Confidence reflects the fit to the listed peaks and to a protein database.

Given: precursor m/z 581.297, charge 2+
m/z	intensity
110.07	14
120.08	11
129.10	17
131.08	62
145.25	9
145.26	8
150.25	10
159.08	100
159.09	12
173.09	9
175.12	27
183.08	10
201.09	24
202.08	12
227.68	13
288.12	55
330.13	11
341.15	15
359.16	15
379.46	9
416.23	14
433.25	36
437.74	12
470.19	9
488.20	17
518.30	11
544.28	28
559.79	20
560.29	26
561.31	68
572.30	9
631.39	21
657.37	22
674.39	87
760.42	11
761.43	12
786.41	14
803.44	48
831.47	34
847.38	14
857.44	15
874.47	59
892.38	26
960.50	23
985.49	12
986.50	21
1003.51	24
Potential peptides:
1. SAEAELQSK(+43.01)R (0.90)
Modifications: carbamylation on K9
Molecular formula: C46H80N16O19
Theoretical neutral mass: 1160.5786 Da
Intensity explained: 70%
Order taken from the database: S1-A2, S8-K9
Peak labels: b2 = 159.08, y5 = 674.39, y4 = 561.31, a2 = 131.08, y7 = 874.47, b3 = 288.12, y6 = 803.44, y3 = 433.25, y4-NH3 = 544.28, y1 = 175.12, y8 = 1003.51, int(AE) = 201.09, y5-NH3 = 657.37, y8-NH3 = 986.50, b5 = 488.20, y7-NH3 = 857.44, b4 = 359.16, b4-H2O = 341.15, y3-NH3 = 416.23, y6-NH3 = 786.41, y7++ = 437.74, int(AE-H2O) = 183.08, prec-H2O++ = 572.30, int(AE-CO) = 173.09, b5-H2O = 470.19

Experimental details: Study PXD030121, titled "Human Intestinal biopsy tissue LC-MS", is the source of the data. The biological source of the sample is Homo sapiens. The sample: material: colon biopsy tissue; clinical group: severe ulcerative colitis; treatment: none (no infliximab history). Peptides were generated by digestion with trypsin. Instrument used: Orbitrap Exploris 480. Fragmentation used: HCD.